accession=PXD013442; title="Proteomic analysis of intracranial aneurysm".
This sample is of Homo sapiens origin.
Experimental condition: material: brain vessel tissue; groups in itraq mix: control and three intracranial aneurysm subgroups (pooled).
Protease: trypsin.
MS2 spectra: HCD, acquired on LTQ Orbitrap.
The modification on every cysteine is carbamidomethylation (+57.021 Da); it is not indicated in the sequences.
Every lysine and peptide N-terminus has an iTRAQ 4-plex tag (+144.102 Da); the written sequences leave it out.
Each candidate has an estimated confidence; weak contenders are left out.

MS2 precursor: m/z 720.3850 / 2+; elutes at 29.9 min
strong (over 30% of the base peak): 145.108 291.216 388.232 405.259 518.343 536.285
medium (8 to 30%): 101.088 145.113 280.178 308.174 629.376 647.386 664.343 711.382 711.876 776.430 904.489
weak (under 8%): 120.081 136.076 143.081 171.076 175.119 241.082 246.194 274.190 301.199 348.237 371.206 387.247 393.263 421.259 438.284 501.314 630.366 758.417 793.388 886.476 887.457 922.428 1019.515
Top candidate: YIDQEELNK
Match probability: 0.99
Other candidates: none
Mods: only the fixed ones | Monoisotopic mass: 1438.7547 Da | Explained intensity: 88% | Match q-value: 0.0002 | Residues the ladder does not order: none
Fragment matches:
y(1) 291.216
y(2) 405.259
y(3) 518.343
y(4) 647.386
y(5) 776.430
y(6) 904.489
y(7) 1019.515
b(1) 308.174
b(2) 421.259
b(3) 536.285
b(4) 664.343
b(5) 793.388
b(6) 922.428
y(1)-NH3 274.190
y(2)-H2O 387.247
y(2)-NH3 388.232
y(3)-NH3 501.314
y(4)-H2O 629.376
y(4)-NH3 630.366
y(5)-H2O 758.417
y(6)-H2O 886.476
y(6)-NH3 887.457
a(1) 280.178
a(2) 393.263
precursor-H2O(2+) 711.382
precursor-NH3(2+) 711.876
imm(Y) 136.076
cleaved tag 145.108